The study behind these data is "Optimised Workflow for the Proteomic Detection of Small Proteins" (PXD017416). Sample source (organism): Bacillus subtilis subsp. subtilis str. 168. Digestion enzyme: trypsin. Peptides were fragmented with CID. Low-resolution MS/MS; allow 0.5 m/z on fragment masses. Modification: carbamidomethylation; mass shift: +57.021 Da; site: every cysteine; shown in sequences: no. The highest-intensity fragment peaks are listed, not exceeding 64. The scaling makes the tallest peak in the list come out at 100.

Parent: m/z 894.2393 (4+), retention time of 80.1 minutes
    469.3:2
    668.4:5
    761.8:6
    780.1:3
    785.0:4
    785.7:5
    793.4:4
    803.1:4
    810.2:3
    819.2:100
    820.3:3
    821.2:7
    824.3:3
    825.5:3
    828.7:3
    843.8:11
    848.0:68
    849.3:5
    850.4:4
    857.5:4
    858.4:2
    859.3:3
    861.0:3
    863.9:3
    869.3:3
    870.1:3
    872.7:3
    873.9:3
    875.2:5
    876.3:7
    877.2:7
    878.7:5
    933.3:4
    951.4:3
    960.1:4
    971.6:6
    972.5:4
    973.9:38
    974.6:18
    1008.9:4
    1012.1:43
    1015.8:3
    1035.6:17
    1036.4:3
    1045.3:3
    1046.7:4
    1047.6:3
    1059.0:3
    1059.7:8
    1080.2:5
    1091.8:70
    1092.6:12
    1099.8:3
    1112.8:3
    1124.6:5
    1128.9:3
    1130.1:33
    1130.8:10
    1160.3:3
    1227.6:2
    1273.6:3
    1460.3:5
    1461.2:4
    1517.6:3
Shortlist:
1) SVDPAANPYLALSVLLAAGLDGIKN[Deamidated]KLEAPAPIDR, unlikely, 25%
2) SVDPAAN[Deamidated]PYLALSVLLAAGLDGIKNKLEAPAPIDR, unlikely, 15%
Localization is not certain.
Observed mass: 3572.928 Da
Annotation (first sequence):
    469.3:2 ?
    668.4:5 y6
    761.8:6 ?
    780.1:3 ?
    785.0:4 ?
    785.7:5 ?
    793.4:4 ?
    803.1:4 ?
    810.2:3 ?
    819.2:100 ?
    820.3:3 ?
    821.2:7 ?
    824.3:3 ?
    825.5:3 ?
    828.7:3 ?
    843.8:11 y25-18^3
    848.0:68 b17^2
    849.3:5 ?
    850.4:4 ?
    857.5:4 ?
    858.4:2 ?
    859.3:3 ?
    861.0:3 ?
    863.9:3 ?
    869.3:3 ?
    870.1:3 ?
    872.7:3 ?
    873.9:3 ?
    875.2:5 ?
    876.3:7 ?
    877.2:7 ?
    878.7:5 ?
    933.3:4 ?
    951.4:3 ?
    960.1:4 ?
    971.6:6 ?
    972.5:4 ?
    973.9:38 y28^3
    974.6:18 ?
    1008.9:4 ?
    1012.1:43 y29^3
    1015.8:3 ?
    1035.6:17 y30^3
    1036.4:3 ?
    1045.3:3 ?
    1046.7:4 ?
    1047.6:3 ?
    1059.0:3 ?
    1059.7:8 y31^3
    1080.2:5 ?
    1091.8:70 y32^3
    1092.6:12 y10-17
    1099.8:3 ?
    1112.8:3 ?
    1124.6:5 ?
    1128.9:3 ?
    1130.1:33 y33^3
    1130.8:10 ?
    1160.3:3 ?
    1227.6:2 ?
    1273.6:3 ?
    1460.3:5 y28^2
    1461.2:4 ?
    1517.6:3 y29^2